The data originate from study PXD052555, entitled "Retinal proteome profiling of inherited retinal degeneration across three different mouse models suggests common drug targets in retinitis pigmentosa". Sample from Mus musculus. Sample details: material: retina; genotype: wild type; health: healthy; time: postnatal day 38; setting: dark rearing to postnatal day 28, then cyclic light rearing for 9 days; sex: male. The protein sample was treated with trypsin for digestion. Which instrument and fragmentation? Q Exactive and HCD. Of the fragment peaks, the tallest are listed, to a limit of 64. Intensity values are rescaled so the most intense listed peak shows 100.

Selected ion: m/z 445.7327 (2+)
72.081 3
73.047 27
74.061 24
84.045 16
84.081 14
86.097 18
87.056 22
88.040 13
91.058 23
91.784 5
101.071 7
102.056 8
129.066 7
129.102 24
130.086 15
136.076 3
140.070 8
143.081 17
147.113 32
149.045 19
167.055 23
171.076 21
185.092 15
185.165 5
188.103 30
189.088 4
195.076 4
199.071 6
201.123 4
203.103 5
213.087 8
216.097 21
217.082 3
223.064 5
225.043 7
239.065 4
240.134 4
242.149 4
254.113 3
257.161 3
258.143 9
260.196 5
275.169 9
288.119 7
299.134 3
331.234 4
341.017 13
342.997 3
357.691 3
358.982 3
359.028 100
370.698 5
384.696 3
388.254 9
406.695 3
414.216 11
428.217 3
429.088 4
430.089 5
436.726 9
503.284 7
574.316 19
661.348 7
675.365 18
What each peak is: 74.06: imm(T); 84.05: imm(Q-NH3); 84.08: imm(K-NH3); 86.10: imm(L/I); 87.06: a1; 88.04: imm(D); 101.07: imm(Q); 129.10: y1-H2O; 130.09: y1-NH3; 147.11: y1; 188.10: a2; 199.07: b2-NH3; 216.10: b2; 257.16: y2-H2O; 258.14: y2-NH3; 275.17: y2; 288.12: int. TAD; 299.13: b3-H2O; 388.25: y3; 436.73: precursor-H2O 2+; 503.28: y4; 574.32: y5; 675.37: y6
Ranking:
* NTTADLQK - 99%
Modifications: none
Elemental formula: C36H63N11O15
Precursor error: +0.4 ppm
Matched intensity: 45%
Backbone bonds with an ion: 6 of 7
From protein: Hepatoma-derived growth factor-related protein 3 (Hdgfl3, Q9JMG7)
Position in protein: 190-197
Organism: Mus musculus
Measured neutral mass: 889.451 Da
Order not shown by the fragments: N1-T2